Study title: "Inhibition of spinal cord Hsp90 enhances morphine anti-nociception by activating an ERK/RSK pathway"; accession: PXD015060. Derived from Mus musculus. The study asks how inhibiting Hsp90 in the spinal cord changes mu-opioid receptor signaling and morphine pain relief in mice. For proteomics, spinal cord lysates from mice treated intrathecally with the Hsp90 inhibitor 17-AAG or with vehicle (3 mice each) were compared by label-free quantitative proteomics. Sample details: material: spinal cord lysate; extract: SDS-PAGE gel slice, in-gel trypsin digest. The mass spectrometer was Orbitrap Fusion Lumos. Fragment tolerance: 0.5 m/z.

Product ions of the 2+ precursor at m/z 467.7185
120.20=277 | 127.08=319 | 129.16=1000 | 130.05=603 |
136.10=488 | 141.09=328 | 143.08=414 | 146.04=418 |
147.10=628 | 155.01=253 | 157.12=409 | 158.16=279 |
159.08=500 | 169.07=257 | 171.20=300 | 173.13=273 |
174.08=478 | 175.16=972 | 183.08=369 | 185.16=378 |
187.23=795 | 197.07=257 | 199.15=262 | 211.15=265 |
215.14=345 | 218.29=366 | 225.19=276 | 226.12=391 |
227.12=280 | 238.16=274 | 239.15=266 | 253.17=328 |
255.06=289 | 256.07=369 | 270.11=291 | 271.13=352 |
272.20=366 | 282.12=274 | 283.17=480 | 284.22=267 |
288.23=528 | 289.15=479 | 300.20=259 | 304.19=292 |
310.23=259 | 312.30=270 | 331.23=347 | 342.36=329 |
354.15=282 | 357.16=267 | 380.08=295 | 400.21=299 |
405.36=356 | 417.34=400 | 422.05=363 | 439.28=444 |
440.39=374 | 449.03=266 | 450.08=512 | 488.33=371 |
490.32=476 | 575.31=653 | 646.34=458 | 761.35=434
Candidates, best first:
1) [Acetyl]-MDASALER (confident, 99%)
Modifications: acetylation on the N-terminus
Monoisotopic mass: 933.4226 Da
Error: -0.1 ppm
Explained intensity: 24%
Cleavages seen: 7 of 7
Source protein: Calpain-7 (Capn7, Q9R1S8)
Residues: 1-8
Precursor neutral mass: 933.422 Da
Fragment annotation: {"146.04": "a1", "157.12": "y1-H2O", "174.08": "b1", "175.16": "y1", "271.13": "b2-H2O", "288.23": "y5^2", "304.19": "y2", "400.21": "y3-NH3", "417.34": "y3", "488.33": "y4", "575.31": "y5", "646.34": "y6", "761.35": "y7"}